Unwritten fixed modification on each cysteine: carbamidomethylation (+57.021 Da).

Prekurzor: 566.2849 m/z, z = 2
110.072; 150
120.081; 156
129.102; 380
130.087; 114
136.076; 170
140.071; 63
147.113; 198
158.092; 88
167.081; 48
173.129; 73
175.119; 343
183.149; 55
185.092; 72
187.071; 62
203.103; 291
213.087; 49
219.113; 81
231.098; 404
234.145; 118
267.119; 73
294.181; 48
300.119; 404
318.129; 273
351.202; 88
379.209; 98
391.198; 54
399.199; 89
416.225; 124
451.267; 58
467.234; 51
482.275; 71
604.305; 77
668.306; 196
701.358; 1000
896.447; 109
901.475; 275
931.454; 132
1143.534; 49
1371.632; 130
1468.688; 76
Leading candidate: TESLPSTPGSR - 0.99
PTMs: none | Calculated mass: 1130.5568 Da | Precursor mass error: -1.3 ppm | Explained intensity: 55% | Bonds covered: 6 of 10 | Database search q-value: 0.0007 | Measured neutral mass: 1130.555 Da
Ions assigned: 175.119 (y1), 416.225 (y4), 604.305 (y6), 701.358 (y7), 901.475 (y9), 231.098 (b2), 318.129 (b3), 158.092 (y1-17), 399.199 (y4-17), 213.087 (b2-18), 300.119 (b3-18), 203.103 (a2), 167.081 (int(PS-18)), 185.092 (int(PS))

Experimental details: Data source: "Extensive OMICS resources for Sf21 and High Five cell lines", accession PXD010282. Organisms in this study: Spodoptera frugiperda and Trichoplusia ni. Conditions of this sample: strain: Sf21; material: cells; extract: tryptic peptides, high pH reversed-phase prefractionated; method: MaxQuant Andromeda peak list, HCD FTMS. Digestion enzyme: trypsin. Multiply charged fragments may be listed at their singly charged m/z, since the data were charge-deconvoluted.